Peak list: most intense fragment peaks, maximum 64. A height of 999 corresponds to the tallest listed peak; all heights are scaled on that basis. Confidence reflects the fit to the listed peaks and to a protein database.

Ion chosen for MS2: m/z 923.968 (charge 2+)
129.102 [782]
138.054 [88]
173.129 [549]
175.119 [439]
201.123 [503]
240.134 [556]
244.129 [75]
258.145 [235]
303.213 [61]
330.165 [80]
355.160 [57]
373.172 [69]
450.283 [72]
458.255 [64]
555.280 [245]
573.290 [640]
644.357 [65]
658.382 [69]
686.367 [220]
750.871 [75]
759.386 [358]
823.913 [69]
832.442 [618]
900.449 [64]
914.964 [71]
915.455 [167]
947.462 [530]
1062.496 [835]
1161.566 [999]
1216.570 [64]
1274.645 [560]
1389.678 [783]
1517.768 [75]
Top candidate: SLEKDIVDDTSGHFKR, 99%
Theoretical neutral mass: 1845.9221 Da
Explained intensity: 89%
Cleavages seen: 12 of 15
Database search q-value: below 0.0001
From protein: Annexin (DPMN_036687, A0A9D4RP24)
Protein positions: 135-150
Residues the ladder does not order: S1-L2, T10-S11, G12-H13
Assigned peaks:
* 173.129 = a2
* 175.119 = y1
* 201.123 = b2
* 240.134 = int(EK-H2O)
* 244.129 = int(KD)
* 258.145 = int(EK)
* 303.213 = y2
* 330.165 = b3
* 355.160 = int(EKD-H2O)
* 373.172 = int(EKD)
* 450.283 = y3
* 458.255 = b4
* 555.280 = b5-H2O
* 573.290 = b5
* 644.357 = y5
* 686.367 = b6
* 750.871 = y13-NH3 2+
* 759.386 = y13 2+
* 823.913 = y14 2+
* 832.442 = y7
* 914.964 = precursor-H2O 2+
* 915.455 = precursor-NH3 2+
* 947.462 = y8
* 1062.496 = y9
* 1161.566 = y10
* 1274.645 = y11
* 1389.678 = y12
* 1517.768 = y13

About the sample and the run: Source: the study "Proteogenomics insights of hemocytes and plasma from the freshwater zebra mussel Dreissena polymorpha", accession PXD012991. Species sampled: Dreissena polymorpha. For digestion, trypsin was used. MS/MS acquired on Q Exactive.